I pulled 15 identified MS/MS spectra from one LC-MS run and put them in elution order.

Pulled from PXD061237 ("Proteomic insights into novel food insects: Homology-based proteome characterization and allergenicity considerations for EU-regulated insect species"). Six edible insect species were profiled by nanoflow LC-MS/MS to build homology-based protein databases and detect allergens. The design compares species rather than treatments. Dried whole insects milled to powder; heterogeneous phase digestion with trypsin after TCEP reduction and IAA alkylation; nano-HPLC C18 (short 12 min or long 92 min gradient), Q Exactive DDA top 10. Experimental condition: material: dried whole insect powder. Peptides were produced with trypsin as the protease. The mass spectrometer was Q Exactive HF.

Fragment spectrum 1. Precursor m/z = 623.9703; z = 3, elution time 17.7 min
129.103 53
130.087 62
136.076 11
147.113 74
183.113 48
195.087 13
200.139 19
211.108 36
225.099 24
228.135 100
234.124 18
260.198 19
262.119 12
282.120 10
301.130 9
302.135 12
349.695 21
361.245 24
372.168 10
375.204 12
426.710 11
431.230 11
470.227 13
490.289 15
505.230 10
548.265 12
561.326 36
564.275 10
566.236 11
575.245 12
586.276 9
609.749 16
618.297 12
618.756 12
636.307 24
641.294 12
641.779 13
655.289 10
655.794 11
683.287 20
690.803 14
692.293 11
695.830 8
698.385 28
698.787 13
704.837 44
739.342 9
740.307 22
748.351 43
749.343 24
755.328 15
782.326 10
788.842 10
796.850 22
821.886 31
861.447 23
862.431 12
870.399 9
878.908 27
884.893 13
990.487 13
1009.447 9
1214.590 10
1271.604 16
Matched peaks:
- y1, 147.11
- y2, 260.20
- y3, 361.25
- y4, 490.29
- y5, 561.33
- y6, 698.39
- y6++, 349.70
- y7, 861.45
- y7++, 431.23
- y8, 990.49
- y9++, 564.28
- y10, 1214.59
- y11, 1271.60
- y11++, 636.31
- y12++, 704.84
- y13++, 748.35
- y14++, 821.89
- y15++, 878.91
- y15+++, 586.28
- b2, 228.14
- b3, 375.20
- b9, 1009.45
- b9++, 505.23
- b11++, 655.29
- b12++, 690.80
- b13++, 755.33
- y1-H2O, 129.10
- y1-NH3, 130.09
- y12-H2O++, 695.83
- y13-H2O++, 739.34
- y15-NH3++, 870.40
- b2-NH3, 211.11
- b14-H2O++, 796.85
- a2, 200.14
- parent-NH3+++, 618.30
- int HG, 195.09
- int SH, 225.10
- int NF-CO, 234.12
- int NF, 262.12
- int SHG, 282.12
- int YH, 301.13
- int AET, 302.14
- int FSH, 372.17
- Y immonium, 136.08
- b11++ isotope, 655.79
Plausible peptides:
1. LNFSHGSHEYHAETIK (very high)
Modifications: none; Explained intensity: 77%; Bonds covered: 15 of 15; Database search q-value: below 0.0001; Neutral mass: 1868.889 Da; Residues the ladder does not order: none

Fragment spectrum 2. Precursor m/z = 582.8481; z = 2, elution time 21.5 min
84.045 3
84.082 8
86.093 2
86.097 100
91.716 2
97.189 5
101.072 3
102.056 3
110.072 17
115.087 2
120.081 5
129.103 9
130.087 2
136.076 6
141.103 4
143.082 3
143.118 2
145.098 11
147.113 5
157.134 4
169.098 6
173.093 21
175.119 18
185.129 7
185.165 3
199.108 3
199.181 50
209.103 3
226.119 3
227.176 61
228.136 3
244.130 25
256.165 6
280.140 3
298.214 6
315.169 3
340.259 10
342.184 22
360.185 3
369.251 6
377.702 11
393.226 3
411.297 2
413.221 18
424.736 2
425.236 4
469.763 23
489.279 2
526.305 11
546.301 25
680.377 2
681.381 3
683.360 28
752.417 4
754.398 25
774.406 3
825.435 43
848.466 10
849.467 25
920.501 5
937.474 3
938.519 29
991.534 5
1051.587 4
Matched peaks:
- y1, 175.12
- y4, 489.28
- y5, 546.30
- y6, 683.36
- y6++, 342.18
- y7, 754.40
- y7++, 377.70
- y8, 825.44
- y8++, 413.22
- y9, 938.52
- y9++, 469.76
- y10++, 526.31
- b2, 227.18
- b3, 340.26
- b4, 411.30
- y9-H2O, 920.50
- a2, 199.18
- int AA-CO, 115.09
- int AA, 143.08
- int IA-CO, 157.13
- int IA, 185.13
- int AH, 209.10
- int IAA, 256.17
- int AAH, 280.14
- int LIA, 298.21
- int NSL, 315.17
- int LIAA, 369.25
- int IAAH, 393.23
- L/I immonium, 86.10
- H immonium, 110.07
Plausible peptides:
1. ILIAAHGNSLR (high)
2. IIIAAHGNSLR (very low)
Leucine and isoleucine cannot be told apart here.
Modifications: none; Explained intensity: 73%; Bonds covered: 8 of 10; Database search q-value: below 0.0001; Neutral mass: 1163.682 Da; Residues the ladder does not order: N8-L10

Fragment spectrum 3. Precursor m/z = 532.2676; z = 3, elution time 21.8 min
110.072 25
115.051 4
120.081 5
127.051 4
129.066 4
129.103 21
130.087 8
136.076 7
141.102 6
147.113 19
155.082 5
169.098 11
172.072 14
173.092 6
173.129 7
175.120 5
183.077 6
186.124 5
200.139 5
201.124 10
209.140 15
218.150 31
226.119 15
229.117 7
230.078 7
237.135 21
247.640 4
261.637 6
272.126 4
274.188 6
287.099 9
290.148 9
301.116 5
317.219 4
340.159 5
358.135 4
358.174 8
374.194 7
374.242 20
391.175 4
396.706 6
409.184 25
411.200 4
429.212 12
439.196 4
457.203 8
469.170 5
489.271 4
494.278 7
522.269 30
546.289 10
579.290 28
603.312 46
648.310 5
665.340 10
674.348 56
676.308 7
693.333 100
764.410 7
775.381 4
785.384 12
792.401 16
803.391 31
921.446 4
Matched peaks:
- y1, 147.11
- y2, 218.15
- y3, 317.22
- y4, 374.24
- y5, 489.27
- y6, 546.29
- y7, 603.31
- y8, 674.35
- y9, 803.39
- b2, 237.14
- b4, 409.18
- b5, 522.27
- b5++, 261.64
- b6, 579.29
- b6++, 290.15
- b7, 693.33
- b8, 792.40
- b8++, 396.71
- b9, 921.45
- y1-H2O, 129.10
- y1-NH3, 130.09
- y2-H2O, 200.14
- y2-NH3, 201.12
- y9-H2O, 785.38
- b4-H2O, 391.18
- b7-NH3, 676.31
- b8-NH3, 775.38
- a2, 209.14
- a7, 665.34
- a8, 764.41
- int GG, 115.05
- int AG, 129.07
- int GN, 172.07
- int DL, 229.12
- int GGD, 230.08
- int VGD, 272.13
- int GGDG, 287.10
- int AGGD, 301.12
- H immonium, 110.07
Plausible peptides:
1. HVGDLGNVEAGGDGVAK (very high)
Modifications: none; Explained intensity: 80%; Bonds covered: 14 of 16; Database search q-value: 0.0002; Neutral mass: 1593.781 Da; Residues the ladder does not order: H1-V2, G3-D4

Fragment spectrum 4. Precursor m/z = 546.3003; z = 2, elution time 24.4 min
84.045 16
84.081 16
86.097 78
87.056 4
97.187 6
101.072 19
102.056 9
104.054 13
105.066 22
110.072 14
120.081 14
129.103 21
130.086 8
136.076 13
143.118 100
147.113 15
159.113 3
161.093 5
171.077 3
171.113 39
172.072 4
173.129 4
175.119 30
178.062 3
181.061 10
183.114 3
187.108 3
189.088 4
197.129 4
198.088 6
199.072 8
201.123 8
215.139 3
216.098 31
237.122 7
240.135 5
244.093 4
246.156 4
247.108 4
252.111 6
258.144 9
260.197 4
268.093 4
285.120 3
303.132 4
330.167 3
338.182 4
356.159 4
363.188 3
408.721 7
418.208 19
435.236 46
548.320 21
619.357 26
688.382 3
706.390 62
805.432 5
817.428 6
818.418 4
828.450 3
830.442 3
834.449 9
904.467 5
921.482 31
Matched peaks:
- y1, 175.12
- y2, 338.18
- y3, 435.24
- y4, 548.32
- y5, 619.36
- y6, 706.39
- y7, 834.45
- y8, 921.48
- b2, 171.11
- b3, 258.14
- y3-NH3, 418.21
- y6-H2O, 688.38
- y7-NH3, 817.43
- y7-H2O++, 408.72
- b3-H2O, 240.14
- a2, 143.12
- int IS-CO, 173.13
- int IS-H2O, 183.11
- int SQ-H2O, 198.09
- int IS, 201.12
- int SQ, 216.10
- int SQS-H2O, 285.12
- int SQS, 303.13
- Q-NH3 immonium, 84.05
- L/I immonium, 86.10
- Q immonium, 101.07
- Y immonium, 136.08
Plausible peptides:
1. GISQSALPYR (very high)
Modifications: none; Explained intensity: 70%; Bonds covered: 8 of 9; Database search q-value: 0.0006; Neutral mass: 1090.586 Da; Residues the ladder does not order: G1-I2

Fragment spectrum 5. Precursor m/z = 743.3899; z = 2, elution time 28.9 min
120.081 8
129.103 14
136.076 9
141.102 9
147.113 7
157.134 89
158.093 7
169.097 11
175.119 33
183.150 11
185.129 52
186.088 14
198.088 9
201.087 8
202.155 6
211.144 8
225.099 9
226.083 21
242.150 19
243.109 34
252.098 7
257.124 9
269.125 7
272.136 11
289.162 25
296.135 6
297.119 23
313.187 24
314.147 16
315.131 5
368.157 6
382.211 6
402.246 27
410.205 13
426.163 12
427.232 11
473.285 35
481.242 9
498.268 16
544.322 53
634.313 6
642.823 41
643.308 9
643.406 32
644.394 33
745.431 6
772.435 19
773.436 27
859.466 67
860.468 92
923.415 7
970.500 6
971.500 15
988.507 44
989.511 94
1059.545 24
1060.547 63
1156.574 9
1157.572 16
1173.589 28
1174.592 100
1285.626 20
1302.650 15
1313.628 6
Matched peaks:
- y1, 175.12
- y2, 289.16
- y3, 402.25
- y4, 473.29
- y5, 544.32
- y7, 772.44
- y8, 859.47
- y9, 988.51
- y10, 1059.55
- y11, 1173.59
- b2, 185.13
- b3, 313.19
- b4, 427.23
- b5, 498.27
- y1-NH3, 158.09
- y2-NH3, 272.14
- y9-H2O, 970.50
- b4-NH3, 410.21
- b5-NH3, 481.24
- a2, 157.13
- int NA, 186.09
- int AE, 201.09
- int LQ, 242.15
- int QN, 243.11
- int NAE-H2O, 297.12
- int QNA, 314.15
- int NAE, 315.13
Plausible peptides:
1. ALQNAESEVAALNR (very high)
Modifications: none; Explained intensity: 48%; Bonds covered: 11 of 13; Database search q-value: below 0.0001; Neutral mass: 1484.765 Da; Residues the ladder does not order: A1-L2, E8-V9

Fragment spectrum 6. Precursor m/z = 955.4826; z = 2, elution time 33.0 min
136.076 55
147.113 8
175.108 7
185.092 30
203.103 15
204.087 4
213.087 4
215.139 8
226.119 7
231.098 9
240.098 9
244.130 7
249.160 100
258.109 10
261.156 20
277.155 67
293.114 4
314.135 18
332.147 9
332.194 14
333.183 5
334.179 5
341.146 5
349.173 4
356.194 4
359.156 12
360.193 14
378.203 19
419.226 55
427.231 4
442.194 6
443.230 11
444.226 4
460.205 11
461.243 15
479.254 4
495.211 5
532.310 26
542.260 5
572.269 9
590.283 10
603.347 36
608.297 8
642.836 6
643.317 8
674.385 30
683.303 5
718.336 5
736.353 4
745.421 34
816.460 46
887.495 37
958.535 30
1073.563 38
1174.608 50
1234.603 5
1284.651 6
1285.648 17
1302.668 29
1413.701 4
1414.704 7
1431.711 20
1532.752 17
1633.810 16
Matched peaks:
- y1, 147.11
- y2, 261.16
- y3, 332.19
- y4, 419.23
- y5, 532.31
- y6, 603.35
- y7, 674.39
- y8, 745.42
- y9, 816.46
- y10, 887.50
- y11, 958.54
- y12, 1073.56
- y13, 1174.61
- y14, 1302.67
- y15, 1431.71
- y16, 1532.75
- y17, 1633.81
- b2, 277.16
- b3, 378.20
- b4, 479.25
- b5, 608.30
- b6, 736.35
- y2-NH3, 244.13
- y14-H2O, 1284.65
- y14-NH3, 1285.65
- y14-H2O++, 642.84
- y15-H2O, 1413.70
- b3-H2O, 360.19
- b4-H2O, 461.24
- b5-H2O, 590.28
- b6-H2O, 718.34
- a2, 249.16
- int TT-CO, 175.11
- int TT-H2O, 185.09
- int TT, 203.10
- int TE-H2O, 213.09
- int IT, 215.14
- int TE, 231.10
- int EQ-H2O, 240.10
- int EQ, 258.11
- int TTE-H2O, 314.14
- int TTE, 332.15
- int TEQ-H2O, 341.15
- int TEQ, 359.16
- int TTEQ, 460.21
- Y immonium, 136.08
- y15-H2O isotope, 1414.70
Plausible peptides:
1. YITTEQTDAAAAAALSANK (very high)
Modifications: none; Explained intensity: 91%; Bonds covered: 17 of 18; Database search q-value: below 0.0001; Neutral mass: 1908.951 Da; Residues the ladder does not order: Y1-I2

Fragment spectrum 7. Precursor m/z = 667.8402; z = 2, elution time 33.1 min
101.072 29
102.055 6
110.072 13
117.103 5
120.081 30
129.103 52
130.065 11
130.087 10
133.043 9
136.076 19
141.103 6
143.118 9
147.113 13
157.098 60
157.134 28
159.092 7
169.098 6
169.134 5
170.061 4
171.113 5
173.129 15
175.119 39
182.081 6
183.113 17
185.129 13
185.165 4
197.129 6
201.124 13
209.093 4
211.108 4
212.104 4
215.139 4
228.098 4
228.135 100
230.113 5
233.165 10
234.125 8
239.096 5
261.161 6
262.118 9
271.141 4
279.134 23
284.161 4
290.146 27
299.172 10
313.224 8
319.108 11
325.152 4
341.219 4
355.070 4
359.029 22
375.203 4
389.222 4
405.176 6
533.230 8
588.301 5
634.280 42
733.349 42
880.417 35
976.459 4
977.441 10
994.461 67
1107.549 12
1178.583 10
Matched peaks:
- y1, 175.12
- y2, 290.15
- y3, 405.18
- y4, 533.23
- y5, 634.28
- y6, 733.35
- y7, 880.42
- y8, 994.46
- y9, 1107.55
- y10, 1178.58
- b2, 157.10
- b3, 228.14
- b4, 341.22
- y8-H2O, 976.46
- y8-NH3, 977.44
- a2, 129.10
- a4, 313.22
- int VA-CO, 143.12
- int AI-CO, 157.13
- int VA, 171.11
- int VT-CO, 173.13
- int VT-H2O, 183.11
- int AI, 185.13
- int VT, 201.12
- int TQ-H2O, 212.10
- int TQ, 230.11
- int NF-CO, 234.13
- int NF, 262.12
- int AIN, 299.17
- int INF, 375.20
- Q immonium, 101.07
- F immonium, 120.08
Plausible peptides:
1. GVAINFVTQDDR (very high)
Modifications: none; Explained intensity: 75%; Bonds covered: 10 of 11; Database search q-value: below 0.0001; Neutral mass: 1333.666 Da; Residues the ladder does not order: G1-V2

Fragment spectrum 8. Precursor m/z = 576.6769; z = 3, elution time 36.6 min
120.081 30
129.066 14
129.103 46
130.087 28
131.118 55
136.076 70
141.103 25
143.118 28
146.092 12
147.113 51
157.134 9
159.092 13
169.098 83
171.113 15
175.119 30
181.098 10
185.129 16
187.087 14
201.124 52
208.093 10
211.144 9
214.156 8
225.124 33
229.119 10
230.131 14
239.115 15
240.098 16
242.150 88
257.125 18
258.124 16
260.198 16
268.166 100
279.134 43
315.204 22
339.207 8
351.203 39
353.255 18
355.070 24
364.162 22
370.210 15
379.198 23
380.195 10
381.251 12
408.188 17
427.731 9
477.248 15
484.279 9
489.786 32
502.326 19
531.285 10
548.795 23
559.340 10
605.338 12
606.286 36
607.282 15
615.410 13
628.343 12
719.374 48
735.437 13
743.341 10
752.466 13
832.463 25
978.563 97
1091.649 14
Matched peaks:
- y1, 147.11
- y2, 260.20
- y4, 502.33
- y5, 615.41
- y6, 752.47
- y8, 978.56
- y8++, 489.79
- y9, 1091.65
- b2, 242.15
- b3, 370.21
- y1-H2O, 129.10
- y1-NH3, 130.09
- y6-NH3, 735.44
- b2-NH3, 225.12
- b10-NH3++, 548.80
- b11-NH3++, 605.34
- a2, 214.16
- int PAV, 268.17
- int PEH, 364.16
- int EHI, 380.20
- int PAVI, 381.25
- int IPEH, 477.25
- int PEHIE, 606.29
- int PEHIEI, 719.37
Plausible peptides:
1. IQQPAVIPEHIEIIK (very high)
Modifications: none; Explained intensity: 47%; Bonds covered: 9 of 14; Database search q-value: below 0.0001; Neutral mass: 1727.009 Da; Residues the ladder does not order: I1-Q2, P4-V6, P8-E9, E12-I13

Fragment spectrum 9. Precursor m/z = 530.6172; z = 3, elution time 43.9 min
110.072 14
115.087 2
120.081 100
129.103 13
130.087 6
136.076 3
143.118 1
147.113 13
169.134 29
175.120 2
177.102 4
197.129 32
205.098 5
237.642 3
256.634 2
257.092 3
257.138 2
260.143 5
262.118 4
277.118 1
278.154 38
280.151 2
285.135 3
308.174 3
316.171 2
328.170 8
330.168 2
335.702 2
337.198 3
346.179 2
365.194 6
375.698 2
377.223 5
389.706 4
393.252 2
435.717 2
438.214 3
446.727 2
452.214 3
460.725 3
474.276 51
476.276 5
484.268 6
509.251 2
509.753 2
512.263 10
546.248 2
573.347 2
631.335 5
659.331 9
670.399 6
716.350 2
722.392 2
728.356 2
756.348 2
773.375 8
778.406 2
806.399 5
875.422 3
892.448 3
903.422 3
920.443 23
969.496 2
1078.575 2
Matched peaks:
- y1, 147.11
- y2, 278.15
- y3, 377.22
- y4, 474.28
- y4++, 237.64
- y5, 573.35
- y6, 670.40
- y6++, 335.70
- y9, 1078.58
- b2, 205.10
- b3, 262.12
- b5, 512.26
- b5++, 256.63
- b6, 659.33
- b6++, 330.17
- b7, 806.40
- b8, 920.44
- b8++, 460.73
- b9++, 509.25
- y1-H2O, 129.10
- y1-NH3, 130.09
- y2-H2O, 260.14
- b8-NH3, 903.42
- b8-NH3++, 452.21
- a2, 177.10
- a5, 484.27
- a6, 631.34
- a7, 778.41
- a8, 892.45
- int PV-CO, 169.13
- int PV, 197.13
- int HF-CO, 257.14
- int HF, 285.14
- int GLH, 308.17
- int PVM, 328.17
- int GGLH, 365.19
- int PVPV, 393.25
- int HFFN, 546.25
- H immonium, 110.07
- F immonium, 120.08
- b9++ isotope, 509.75
Plausible peptides:
1. FGGLHFFNPVPVMK (very high)
Modifications: none; Explained intensity: 88%; Bonds covered: 11 of 13; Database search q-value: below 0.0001; Neutral mass: 1588.830 Da; Residues the ladder does not order: F1-G2, L4-H5

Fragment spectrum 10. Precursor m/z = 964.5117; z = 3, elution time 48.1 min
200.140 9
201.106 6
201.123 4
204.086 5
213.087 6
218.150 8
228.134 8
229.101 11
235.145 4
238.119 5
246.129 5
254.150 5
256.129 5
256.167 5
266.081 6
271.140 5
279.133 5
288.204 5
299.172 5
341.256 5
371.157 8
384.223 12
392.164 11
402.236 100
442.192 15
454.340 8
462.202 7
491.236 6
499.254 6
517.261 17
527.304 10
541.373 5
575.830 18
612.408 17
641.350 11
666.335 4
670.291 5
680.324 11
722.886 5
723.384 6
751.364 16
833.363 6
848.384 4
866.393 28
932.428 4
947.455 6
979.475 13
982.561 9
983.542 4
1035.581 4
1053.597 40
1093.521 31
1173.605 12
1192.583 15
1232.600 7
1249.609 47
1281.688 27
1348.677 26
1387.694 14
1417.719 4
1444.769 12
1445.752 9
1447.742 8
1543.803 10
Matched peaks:
- y2, 218.15
- y4, 402.24
- y5, 517.26
- y6, 680.32
- y7, 751.36
- y8, 866.39
- y9, 979.48
- y10, 1093.52
- y11, 1192.58
- y12, 1249.61
- y13, 1348.68
- y14, 1447.74
- b3, 341.26
- b4, 454.34
- b5, 541.37
- b6, 612.41
- b10, 982.56
- b11, 1053.60
- b11++, 527.30
- b12++, 575.83
- b13, 1281.69
- b13++, 641.35
- b14, 1444.77
- b14++, 722.89
- y2-H2O, 200.14
- y2-NH3, 201.12
- y4-H2O, 384.22
- y5-H2O, 499.25
- y8-H2O, 848.38
- y13-NH3++, 666.34
- b11-H2O, 1035.58
- int PM-CO, 201.11
- int DP, 213.09
- int NL, 228.13
- int PM, 229.10
- int SAP-H2O, 238.12
- int SAP, 256.13
- int VVG, 256.17
- int GVN, 271.14
- int PSAD, 371.16
- int PMY, 392.16
- int PSADA, 442.19
- int PMYV, 491.24
- b14++ isotope, 723.38
Plausible peptides:
1. KVIISAPSADAPMYVVGVNLDAYDPSAK (very high)
Modifications: none; Explained intensity: 83%; Bonds covered: 20 of 27; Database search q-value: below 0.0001; Neutral mass: 2890.513 Da; Residues the ladder does not order: K1-I3, P7-D10, P25-S26, A27-K28

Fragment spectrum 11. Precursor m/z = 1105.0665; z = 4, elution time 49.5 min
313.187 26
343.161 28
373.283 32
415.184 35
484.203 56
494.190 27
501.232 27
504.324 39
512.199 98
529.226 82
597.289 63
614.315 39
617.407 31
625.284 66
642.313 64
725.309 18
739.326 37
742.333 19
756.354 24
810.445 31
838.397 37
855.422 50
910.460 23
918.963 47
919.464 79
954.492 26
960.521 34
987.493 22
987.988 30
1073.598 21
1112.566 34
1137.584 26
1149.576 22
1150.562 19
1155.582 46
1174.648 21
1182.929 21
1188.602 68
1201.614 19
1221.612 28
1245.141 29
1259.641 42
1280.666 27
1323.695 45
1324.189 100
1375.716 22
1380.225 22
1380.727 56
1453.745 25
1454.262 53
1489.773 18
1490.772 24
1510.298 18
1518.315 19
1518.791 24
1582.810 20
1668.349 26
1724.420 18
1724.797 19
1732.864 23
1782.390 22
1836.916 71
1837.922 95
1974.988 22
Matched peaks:
- y3, 373.28
- y4, 504.32
- y5, 617.41
- y8, 960.52
- y9, 1073.60
- y10, 1174.65
- y12, 1375.72
- y13, 1489.77
- y16, 1836.92
- y16++, 918.96
- y17++, 987.49
- y24++, 1323.70
- y25++, 1380.23
- y26++, 1453.75
- b4, 415.18
- b5, 529.23
- b6, 642.31
- b7, 756.35
- b8, 855.42
- b9, 954.49
- y16-NH3++, 910.46
- b5-NH3, 512.20
- b6-NH3, 625.28
- b7-NH3, 739.33
- b8-NH3, 838.40
- a5, 501.23
- a6, 614.32
- int NVV, 313.19
- int DNI, 343.16
- y16++ isotope, 919.46
- y17++ isotope, 987.99
- y24++ isotope, 1324.19
- y25++ isotope, 1380.73
- y13 isotope, 1490.77
- y16 isotope, 1837.92
Plausible peptides:
1. LGEDNINVVEGNEQFISASKSIVHPSYNSNTLNNDIMLIK (high)
Modifications: none; Explained intensity: 64%; Bonds covered: 19 of 39; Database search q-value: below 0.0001; Neutral mass: 4416.237 Da; Residues the ladder does not order: L1-D4, E10-Q14, S17-V23, P25-Y27, S29-N30, N33-D35, L38-K40

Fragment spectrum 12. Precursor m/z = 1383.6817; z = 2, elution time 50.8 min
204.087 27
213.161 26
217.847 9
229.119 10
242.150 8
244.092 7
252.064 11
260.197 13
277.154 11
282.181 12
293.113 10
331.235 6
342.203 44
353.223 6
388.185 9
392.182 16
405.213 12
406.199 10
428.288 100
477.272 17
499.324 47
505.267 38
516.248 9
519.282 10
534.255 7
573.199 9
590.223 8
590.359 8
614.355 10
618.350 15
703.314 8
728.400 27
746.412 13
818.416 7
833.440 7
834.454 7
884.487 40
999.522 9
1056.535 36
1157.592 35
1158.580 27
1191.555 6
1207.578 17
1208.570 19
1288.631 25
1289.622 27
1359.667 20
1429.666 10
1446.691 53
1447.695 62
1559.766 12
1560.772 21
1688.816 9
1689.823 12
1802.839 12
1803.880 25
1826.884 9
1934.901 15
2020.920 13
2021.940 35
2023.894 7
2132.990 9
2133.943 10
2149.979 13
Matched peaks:
- y2, 260.20
- y3, 331.24
- y4, 428.29
- y5, 499.32
- y6, 614.36
- y7, 728.40
- y9, 884.49
- y10, 999.52
- y11, 1056.54
- y12, 1157.59
- y13, 1288.63
- y14, 1359.67
- y15, 1446.69
- y16, 1559.77
- y17, 1688.82
- y18, 1802.84
- y20, 2020.92
- b2, 213.16
- b3, 342.20
- b4, 505.27
- b5, 618.35
- b6, 746.41
- b7, 833.44
- b10, 1207.58
- y15-NH3, 1429.67
- b19-NH3, 2021.94
- a4, 477.27
- a5, 590.36
- int VE, 229.12
- int LQ, 242.15
- int NE, 244.09
- int YL, 277.15
- int PAL, 282.18
- int EY, 293.11
- int EYL-H2O, 388.19
- int VEY, 392.18
- int YLQ, 405.21
- int EYL, 406.20
- int EYLQ, 534.26
- y15 isotope, 1447.70
- y16 isotope, 1560.77
- y17 isotope, 1689.82
Plausible peptides:
1. IVEYLQSMNEISAMTGDGVNDAPALK (very high)
Modifications: none; Explained intensity: 77%; Bonds covered: 22 of 25; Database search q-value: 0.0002; Neutral mass: 2765.349 Da; Residues the ladder does not order: I1-V2, G18-V19, L25-K26

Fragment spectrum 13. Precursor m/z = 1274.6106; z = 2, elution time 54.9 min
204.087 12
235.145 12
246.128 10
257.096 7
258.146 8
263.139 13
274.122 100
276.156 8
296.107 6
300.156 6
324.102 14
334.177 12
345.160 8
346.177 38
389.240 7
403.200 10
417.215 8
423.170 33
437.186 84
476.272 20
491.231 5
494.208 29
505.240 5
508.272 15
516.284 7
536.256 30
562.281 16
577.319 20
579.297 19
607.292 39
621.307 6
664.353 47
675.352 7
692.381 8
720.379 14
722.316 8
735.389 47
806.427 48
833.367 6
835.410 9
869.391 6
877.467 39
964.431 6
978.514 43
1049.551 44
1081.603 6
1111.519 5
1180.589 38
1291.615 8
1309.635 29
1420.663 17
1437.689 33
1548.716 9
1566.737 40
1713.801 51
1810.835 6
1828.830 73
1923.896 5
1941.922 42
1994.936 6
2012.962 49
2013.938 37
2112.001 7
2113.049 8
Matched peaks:
- y2, 276.16
- y3, 389.24
- y4, 476.27
- y5, 577.32
- y6, 664.35
- y7, 735.39
- y8, 806.43
- y9, 877.47
- y10, 978.51
- y11, 1049.55
- y12, 1180.59
- y13, 1309.64
- y14, 1437.69
- y15, 1566.74
- y16, 1713.80
- y17, 1828.83
- y18, 1941.92
- y19, 2012.96
- b2, 274.12
- b3, 437.19
- b4, 536.26
- b5, 607.29
- b6, 720.38
- b7, 835.41
- b9, 1111.52
- y2-H2O, 258.15
- y13-H2O, 1291.62
- y14-NH3, 1420.66
- y15-H2O, 1548.72
- y17-H2O, 1810.84
- y18-H2O, 1923.90
- y19-H2O, 1994.94
- a2, 246.13
- a5, 579.30
- a6, 692.38
- int YV-CO, 235.15
- int YV, 263.14
- int C(+57.02)Y-CO, 296.11
- int ALD, 300.16
- int C(+57.02)Y, 324.10
- int YVA, 334.18
- int C(+57.02)YV, 423.17
- int C(+57.02)YVA, 494.21
Plausible peptides:
1. LC(+57.02)YVALDFEQEMATAAASTSLEK (very high)
Modifications: carbamidomethylation on C2; Explained intensity: 84%; Bonds covered: 20 of 22; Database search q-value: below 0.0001; Neutral mass: 2547.207 Da; Residues the ladder does not order: L1-C2, E22-K23

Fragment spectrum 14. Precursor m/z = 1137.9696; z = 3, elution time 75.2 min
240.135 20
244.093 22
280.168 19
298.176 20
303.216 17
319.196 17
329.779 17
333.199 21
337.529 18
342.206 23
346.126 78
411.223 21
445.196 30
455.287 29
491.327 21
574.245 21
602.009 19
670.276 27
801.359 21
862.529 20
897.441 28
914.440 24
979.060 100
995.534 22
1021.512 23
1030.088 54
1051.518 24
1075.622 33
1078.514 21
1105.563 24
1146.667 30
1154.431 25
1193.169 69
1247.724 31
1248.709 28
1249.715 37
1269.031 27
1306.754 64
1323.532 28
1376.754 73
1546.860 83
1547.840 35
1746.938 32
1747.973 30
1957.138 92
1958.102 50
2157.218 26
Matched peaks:
- y2, 303.22
- y7, 862.53
- y10, 1075.62
- y11, 1146.67
- y12, 1247.72
- y13, 1376.75
- y15, 1546.86
- y19, 1957.14
- y19++, 979.06
- y21, 2157.22
- y23++, 1193.17
- y24++, 1249.72
- b3, 346.13
- b4, 445.20
- b7, 801.36
- b8, 914.44
- b6-H2O, 670.28
- int QD, 244.09
- int VTP, 298.18
- int DLLL, 455.29
Plausible peptides:
1. SEEVQDLLLLDVTPLSLGIETAGGVMTTLIKR (high)
Modifications: none; Explained intensity: 54%; Bonds covered: 14 of 31; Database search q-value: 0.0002; Neutral mass: 3410.887 Da; Residues the ladder does not order: S1-E3, Q5-L7, L10-D11, V12-T13, P14-L17, G18-I19, G23-V25, M26-I30, K31-R32

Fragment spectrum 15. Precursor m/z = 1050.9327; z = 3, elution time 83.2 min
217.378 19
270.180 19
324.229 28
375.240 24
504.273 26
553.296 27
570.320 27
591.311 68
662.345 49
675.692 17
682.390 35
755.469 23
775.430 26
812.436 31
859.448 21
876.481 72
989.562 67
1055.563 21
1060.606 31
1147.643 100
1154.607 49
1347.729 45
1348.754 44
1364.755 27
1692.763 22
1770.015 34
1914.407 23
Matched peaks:
- y3, 375.24
- y4, 504.27
- y5, 591.31
- y6, 662.35
- y7, 775.43
- y8, 876.48
- y9, 989.56
- y10, 1060.61
- y11, 1147.64
- y13, 1347.73
- y17, 1770.02
- b6, 570.32
- b8, 812.44
- b11, 1154.61
- y8-NH3, 859.45
- b6-NH3, 553.30
- int PLL, 324.23
Plausible peptides:
1. GAITNILEENVVQPLLVSISAITLASETVR (high)
Modifications: none; Explained intensity: 74%; Bonds covered: 14 of 29; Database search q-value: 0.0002; Neutral mass: 3149.776 Da; Residues the ladder does not order: G1-I6, L7-E8, E9-V11, V12-Q13, P14-V17, S18-I19, T28-R30